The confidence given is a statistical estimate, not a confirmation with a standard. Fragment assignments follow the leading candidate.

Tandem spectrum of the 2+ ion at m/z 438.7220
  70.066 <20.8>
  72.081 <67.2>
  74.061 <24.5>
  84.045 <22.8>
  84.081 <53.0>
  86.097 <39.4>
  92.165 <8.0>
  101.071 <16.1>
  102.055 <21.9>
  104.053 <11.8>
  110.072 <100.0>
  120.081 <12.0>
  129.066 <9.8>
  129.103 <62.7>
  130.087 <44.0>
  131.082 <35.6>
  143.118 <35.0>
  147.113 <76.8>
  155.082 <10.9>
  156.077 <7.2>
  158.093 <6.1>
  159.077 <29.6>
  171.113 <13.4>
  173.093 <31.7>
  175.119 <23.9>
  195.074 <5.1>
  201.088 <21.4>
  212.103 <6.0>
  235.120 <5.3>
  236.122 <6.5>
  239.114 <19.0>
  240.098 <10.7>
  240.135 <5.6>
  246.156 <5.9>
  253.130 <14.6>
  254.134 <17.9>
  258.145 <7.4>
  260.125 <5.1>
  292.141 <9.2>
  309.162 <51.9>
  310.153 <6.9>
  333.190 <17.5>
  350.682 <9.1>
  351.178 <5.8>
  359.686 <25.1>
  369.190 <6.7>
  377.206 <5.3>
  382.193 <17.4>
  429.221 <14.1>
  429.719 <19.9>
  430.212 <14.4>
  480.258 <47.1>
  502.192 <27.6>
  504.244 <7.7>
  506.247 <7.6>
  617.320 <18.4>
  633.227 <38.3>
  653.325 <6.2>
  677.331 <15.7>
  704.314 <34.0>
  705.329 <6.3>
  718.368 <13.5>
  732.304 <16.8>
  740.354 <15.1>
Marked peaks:
y1 +R	175.119
y3 +TG	333.190
y4 +F	480.258
y5 +H	617.320
y5(2+)	309.162
y6 +T	718.368
y6(2+)	359.686
b2 +SA	159.077
b3 +T	260.125
y1-NH3	158.093
y6-H2O(2+)	350.682
y6-NH3(2+)	351.178
a2	131.082
precursor-H2O(2+)	429.719
precursor-NH3(2+)	430.212
internal ATH-H2O	292.141
internal ATH	310.153
T immonium	74.061
H immonium	110.072
F immonium	120.081
Candidates: {"SATHFTGR": "98%"}
Chemical formula: C37H57N13O12
Calculated mass: 875.4250 Da
Precursor error: +5.1 ppm
Intensity explained: 35%
Backbone bonds with an ion: 5 of 7
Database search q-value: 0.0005
Source protein: NAD(P)H-hydrate epimerase (Naxe, Q8K4Z3)
Residues: 241-248
Protein's organism: Mus musculus
Neutral mass: 875.429 Da
Residues the ladder does not order: S1-A2, T6-G7

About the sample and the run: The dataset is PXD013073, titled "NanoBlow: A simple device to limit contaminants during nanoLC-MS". The biological material was derived from Mus musculus. Sample conditions: material: brain tryptic digest; dose: 100 ng peptide injected. The peptides come from proteins digested with trypsin. The measurements used Q Exactive as the mass spectrometer and HCD for fragmentation.